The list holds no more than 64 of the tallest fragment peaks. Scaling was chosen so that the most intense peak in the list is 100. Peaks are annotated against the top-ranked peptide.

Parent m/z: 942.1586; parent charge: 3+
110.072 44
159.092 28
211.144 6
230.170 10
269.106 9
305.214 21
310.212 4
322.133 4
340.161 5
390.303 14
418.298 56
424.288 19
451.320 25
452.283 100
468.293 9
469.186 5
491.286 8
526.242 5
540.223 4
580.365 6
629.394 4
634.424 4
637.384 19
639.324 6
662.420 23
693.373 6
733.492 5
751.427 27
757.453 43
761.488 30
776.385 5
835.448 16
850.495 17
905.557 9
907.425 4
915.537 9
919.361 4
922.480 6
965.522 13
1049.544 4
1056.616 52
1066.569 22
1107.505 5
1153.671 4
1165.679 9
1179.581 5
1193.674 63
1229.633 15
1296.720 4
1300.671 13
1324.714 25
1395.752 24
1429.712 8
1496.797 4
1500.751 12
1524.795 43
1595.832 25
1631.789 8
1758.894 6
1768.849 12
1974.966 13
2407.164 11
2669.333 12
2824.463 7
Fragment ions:
451.320: y1 +K(tmtpro)
580.365: y2 +E
637.384: y3 +G
751.427: y4 +N
850.495: y5 +V
965.522: y6 +D
1066.569: y7 +T
1229.633: y8 +Y
1300.671: y9 +A
1429.712: y10 +E
1500.751: y11 +A
1631.789: y12 +M
1768.849: y13 +H
2407.164: y19
418.298: b1 +(tmtpro)-L
629.394: b4 +PGG
757.453: b5 +Q
1056.616: b7 +WI
1193.674: b8 +H
1324.714: b9 +M
1395.752: b10 +A
1524.795: b11 +E
1595.832: b12 +A
1758.894: b13 +Y
1974.966: b15 +TD
1049.544: y7-NH3
390.303: a1
1165.679: a8
1296.720: a9
1496.797: a11
2824.463: precursor
269.106: internal-HM
340.161: internal-PGGQ
469.186: internal-HMAE
526.242: internal-PGGQW
639.324: internal-PGGQWI
110.072: Imm-H
159.092: Imm-W
305.214: tag ion
Matches:
* (tmtpro)-LPGGQWIHMAEAYTDVNGEK(tmtpro)	near certain
PTMs: a TMTpro tag on the N-terminus and a TMTpro tag on K20; Chemical formula: C114[13C]14H196N28[15N]4O37S; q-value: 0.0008; Taxon: Python bivittatus

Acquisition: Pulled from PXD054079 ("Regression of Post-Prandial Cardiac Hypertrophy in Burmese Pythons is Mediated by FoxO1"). The sample was prepared from Python bivittatus. Experimental condition: material: heart ventricle tissue; mixed: pooled feeding timepoints (TMT multiplex). Protein digestion was performed with trypsin. The mass spectrometer used for acquisition was Q Exactive HF-X. Multiply charged fragments may be listed at their singly charged m/z, since the data were charge-deconvoluted.